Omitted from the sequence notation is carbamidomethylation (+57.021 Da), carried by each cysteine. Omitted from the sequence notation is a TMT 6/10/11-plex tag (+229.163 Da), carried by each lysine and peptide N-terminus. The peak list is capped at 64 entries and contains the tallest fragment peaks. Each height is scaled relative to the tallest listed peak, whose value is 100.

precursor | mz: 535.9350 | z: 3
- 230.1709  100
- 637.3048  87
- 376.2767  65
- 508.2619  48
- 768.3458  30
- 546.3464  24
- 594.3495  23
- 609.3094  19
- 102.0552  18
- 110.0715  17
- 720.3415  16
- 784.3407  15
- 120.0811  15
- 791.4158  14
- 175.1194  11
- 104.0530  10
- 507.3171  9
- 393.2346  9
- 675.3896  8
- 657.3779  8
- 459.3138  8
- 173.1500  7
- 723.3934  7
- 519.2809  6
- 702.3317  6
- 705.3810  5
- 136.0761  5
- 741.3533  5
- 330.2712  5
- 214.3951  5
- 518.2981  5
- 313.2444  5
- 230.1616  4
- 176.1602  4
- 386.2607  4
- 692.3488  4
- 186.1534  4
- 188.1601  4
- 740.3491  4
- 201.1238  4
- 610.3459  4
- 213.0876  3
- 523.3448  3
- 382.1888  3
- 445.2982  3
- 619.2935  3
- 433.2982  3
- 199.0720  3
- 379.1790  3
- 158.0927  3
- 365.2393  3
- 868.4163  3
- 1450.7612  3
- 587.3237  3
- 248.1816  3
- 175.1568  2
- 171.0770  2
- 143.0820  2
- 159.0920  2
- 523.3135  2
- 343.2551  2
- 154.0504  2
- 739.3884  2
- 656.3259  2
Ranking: {"YDEM[+15.9949]VESMK": "high, 99%"}
Modifications: oxidation on M4 | Chemical formula: C63[13C]8H114N12[15N]2O23S2 | Monoisotopic mass: 1604.7832 Da | Precursor mass error: -0.0 ppm | Protein: 14-3-3 protein epsilon (YWHAE, P62258) | Location: 20-28 | Organism: Homo sapiens | Observed mass: 1604.783 Da | Residues whose order the peaks leave open: none
Labelled peaks:
- 230.1709  100 (cleaved tag)
- 637.3048  87 (b3+)
- 376.2767  65 (y1+)
- 508.2619  48 (b2+)
- 768.3458  30 (unknown)
- 546.3464  24 (unknown)
- 594.3495  23 (y3+)
- 609.3094  19 (a3+)
- 102.0552  18 (Imm-E)
- 110.0715  17 (unknown)
- 720.3415  16 (b4-CH4SO+)
- 784.3407  15 (b4+)
- 120.0811  15 (unknown)
- 791.4158  14 (unknown)
- 175.1194  11 (unknown)
- 104.0530  10 (Imm-M)
- 507.3171  9 (y2+)
- 393.2346  9 (b1+)
- 675.3896  8 (unknown)
- 657.3779  8 (unknown)
- 459.3138  8 (unknown)
- 173.1500  7 (unknown)
- 723.3934  7 (y4+)
- 519.2809  6 (unknown)
- 702.3317  6 (unknown)
- 705.3810  5 (y4-H2O+)
- 136.0761  5 (Imm-Y)
- 741.3533  5 (unknown)
- 330.2712  5 (unknown)
- 214.3951  5 (unknown)
- 518.2981  5 (unknown)
- 313.2444  5 (unknown)
- 230.1616  4 (unknown)
- 176.1602  4 (unknown)
- 386.2607  4 (unknown)
- 692.3488  4 (unknown)
- 186.1534  4 (unknown)
- 188.1601  4 (unknown)
- 740.3491  4 (unknown)
- 201.1238  4 (unknown)
- 610.3459  4 (unknown)
- 213.0876  3 (unknown)
- 523.3448  3 (unknown)
- 382.1888  3 (unknown)
- 445.2982  3 (unknown)
- 619.2935  3 (b3-H2O+)
- 433.2982  3 (unknown)
- 199.0720  3 (unknown)
- 379.1790  3 (unknown)
- 158.0927  3 (unknown)
- 365.2393  3 (a1+)
- 868.4163  3 (unknown)
- 1450.7612  3 (unknown)
- 587.3237  3 (unknown)
- 248.1816  3 (unknown)
- 175.1568  2 (unknown)
- 171.0770  2 (unknown)
- 143.0820  2 (unknown)
- 159.0920  2 (unknown)
- 523.3135  2 (unknown)
- 343.2551  2 (unknown)
- 154.0504  2 (unknown)
- 739.3884  2 (unknown)
- 656.3259  2 (unknown)

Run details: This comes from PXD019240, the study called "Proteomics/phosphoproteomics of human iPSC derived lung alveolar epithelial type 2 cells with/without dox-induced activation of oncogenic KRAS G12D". Origin (species): Homo sapiens. Sample conditions: strain: iPSC line with NKX2-1 GFP and SFTPC tdTomato reporters; material: iPSC-derived alveolar epithelial type 2 cells; genotype: doxycycline-inducible KRAS G12D in AAVS1; extract: whole proteome; tmt mix: doxycycline vs vehicle. The proteins had been digested by trypsin. Acquired on Q Exactive HF-X. Fragment peaks have been charge-reduced to 1+ wherever their charge could be determined.